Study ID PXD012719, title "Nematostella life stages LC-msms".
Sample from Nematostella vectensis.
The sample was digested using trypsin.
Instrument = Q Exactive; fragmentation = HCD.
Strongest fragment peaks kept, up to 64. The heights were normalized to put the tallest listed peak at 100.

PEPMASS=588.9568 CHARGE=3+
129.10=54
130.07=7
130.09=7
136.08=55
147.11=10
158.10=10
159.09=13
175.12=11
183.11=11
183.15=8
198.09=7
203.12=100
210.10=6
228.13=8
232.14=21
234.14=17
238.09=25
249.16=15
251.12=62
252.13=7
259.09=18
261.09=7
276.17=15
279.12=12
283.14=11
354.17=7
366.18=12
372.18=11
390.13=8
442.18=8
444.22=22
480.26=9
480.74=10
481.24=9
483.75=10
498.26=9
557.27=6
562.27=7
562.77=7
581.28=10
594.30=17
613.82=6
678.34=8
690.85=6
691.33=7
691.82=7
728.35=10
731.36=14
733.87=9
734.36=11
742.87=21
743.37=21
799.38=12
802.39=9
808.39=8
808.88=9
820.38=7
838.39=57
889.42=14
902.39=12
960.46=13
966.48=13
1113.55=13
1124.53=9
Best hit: (carb)-GHFGPINSLAFHPDGR
Conf.: 75%
Other contenders: something else (confidence 25%)
Fragment assignments: y1 +R at 175.12, y2 +G at 232.14, y4 +PD at 444.22, y5 +H at 581.28, y6 +F at 728.35, y7 +A at 799.38, y10 +NSL at 1113.55, y10++ at 557.27, y13++ +GPI at 690.85, b2 +(carb)-GH at 238.09, b4 +FG at 442.18, b9 at 966.48, b9++ at 483.75, a2 at 210.10